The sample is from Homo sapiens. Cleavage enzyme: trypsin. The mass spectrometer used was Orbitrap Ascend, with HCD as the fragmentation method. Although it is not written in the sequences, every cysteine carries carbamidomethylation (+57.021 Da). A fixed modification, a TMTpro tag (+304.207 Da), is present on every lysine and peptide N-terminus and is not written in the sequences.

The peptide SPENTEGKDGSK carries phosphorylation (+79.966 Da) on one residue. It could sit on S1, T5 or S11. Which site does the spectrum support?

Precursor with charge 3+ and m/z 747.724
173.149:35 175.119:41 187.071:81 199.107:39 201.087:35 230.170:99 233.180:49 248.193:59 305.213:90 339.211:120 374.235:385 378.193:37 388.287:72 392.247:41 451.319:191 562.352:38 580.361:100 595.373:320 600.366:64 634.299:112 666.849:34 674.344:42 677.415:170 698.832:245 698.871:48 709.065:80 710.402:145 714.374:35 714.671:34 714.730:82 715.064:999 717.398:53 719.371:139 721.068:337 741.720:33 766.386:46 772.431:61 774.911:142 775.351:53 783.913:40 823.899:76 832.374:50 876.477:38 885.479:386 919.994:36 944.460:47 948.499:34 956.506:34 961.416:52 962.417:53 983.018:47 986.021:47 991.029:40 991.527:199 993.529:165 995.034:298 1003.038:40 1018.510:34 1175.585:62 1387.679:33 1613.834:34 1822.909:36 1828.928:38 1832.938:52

What is seen for y9^2 at 772.431 and y11^2 at 885.479 fits S1 and does not fit T5. Agreement with y3 at 595.373, y4 at 710.402 and y11^2 at 885.479 is found for S1 but not for S11. The modification is on S1: S[Phospho]PENTEGKDGSK.

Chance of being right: 98%
Fragment assignments: 305.21 [whole tag], 451.32 [y1], 595.37 [y3], 600.37 [y6^2], 710.40 [y4], 714.37 [b4-H3PO4], 715.06 [prec-H3PO4^3], 717.40 [b8-H3PO4^2], 741.72 [prec-H2O^3], 766.39 [b8^2], 772.43 [y9^2], 774.91 [b9-H3PO4^2], 823.90 [b9^2], 876.48 [y11-H2O^2], 885.48 [y11^2], 944.46 [b6-H3PO4]